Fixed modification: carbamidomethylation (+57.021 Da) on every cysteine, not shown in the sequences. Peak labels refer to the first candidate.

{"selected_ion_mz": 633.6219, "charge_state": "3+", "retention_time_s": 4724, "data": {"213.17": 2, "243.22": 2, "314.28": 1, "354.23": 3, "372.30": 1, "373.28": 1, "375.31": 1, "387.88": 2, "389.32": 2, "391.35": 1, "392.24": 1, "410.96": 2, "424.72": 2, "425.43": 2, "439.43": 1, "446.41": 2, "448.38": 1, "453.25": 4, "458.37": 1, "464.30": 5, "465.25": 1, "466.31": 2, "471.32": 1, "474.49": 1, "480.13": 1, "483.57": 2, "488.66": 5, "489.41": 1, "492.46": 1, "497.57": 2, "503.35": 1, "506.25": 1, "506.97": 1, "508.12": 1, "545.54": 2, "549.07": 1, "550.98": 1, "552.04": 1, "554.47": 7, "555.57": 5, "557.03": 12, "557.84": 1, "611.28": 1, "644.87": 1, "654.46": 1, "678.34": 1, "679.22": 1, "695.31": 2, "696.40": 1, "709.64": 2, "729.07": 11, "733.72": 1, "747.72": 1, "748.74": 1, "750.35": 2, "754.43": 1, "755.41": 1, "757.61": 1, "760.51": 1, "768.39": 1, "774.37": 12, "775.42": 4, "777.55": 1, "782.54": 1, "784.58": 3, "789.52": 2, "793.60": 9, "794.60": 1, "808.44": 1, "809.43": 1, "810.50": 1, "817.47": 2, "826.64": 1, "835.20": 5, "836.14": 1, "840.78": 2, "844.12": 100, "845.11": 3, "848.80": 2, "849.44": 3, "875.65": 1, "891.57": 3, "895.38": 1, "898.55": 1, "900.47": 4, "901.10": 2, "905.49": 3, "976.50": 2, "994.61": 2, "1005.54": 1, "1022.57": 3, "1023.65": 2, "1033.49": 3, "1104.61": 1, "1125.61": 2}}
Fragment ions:
y3	464.30
y5	774.37
y5 2+	387.88
y8	1033.49
y12 2+	729.07
y13 2+	793.60
y14 2+	844.12
y15 2+	900.47
b2	213.17
b10	994.61
y14-H2O 3+	557.03
y15-H2O 2+	891.57
b8-NH3	849.44
b11-H2O 2+	554.47
y3 isotope	465.25
y5 isotope	775.42
Assignment: VLTETNHAGAMYFCER - 0.99
Mods: only the fixed ones
Formula: C81H123N23O26S2
Calculated monoisotopic mass: 1897.8451 Da
Explained intensity: 58%
Bond coverage: 8 of 15
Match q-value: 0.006
Protein: diguanylate cyclase (B9G79_16530, A0A1Z3NC59)
Location: 245-260
Taxon: Bdellovibrio bacteriovorus
Residues whose order the peaks leave open: T5-A8, G9-A10, Y12-F13, C14-R16

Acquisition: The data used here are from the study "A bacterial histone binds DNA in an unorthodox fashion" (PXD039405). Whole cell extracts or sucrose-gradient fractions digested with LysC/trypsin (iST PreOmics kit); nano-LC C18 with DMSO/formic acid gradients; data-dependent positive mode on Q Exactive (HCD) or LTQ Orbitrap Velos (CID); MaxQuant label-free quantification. Sample details: organism: Bdellovibrio bacteriovorus; material: cells; extract: sucrose gradient top fraction (soluble cytosolic proteins); method: LTQ Orbitrap Velos, CID, 120 min stepped gradient. Digestion protease: trypsin. MS2 fragmentation method: CID. MS2 resolution: low (0.5 m/z tolerance).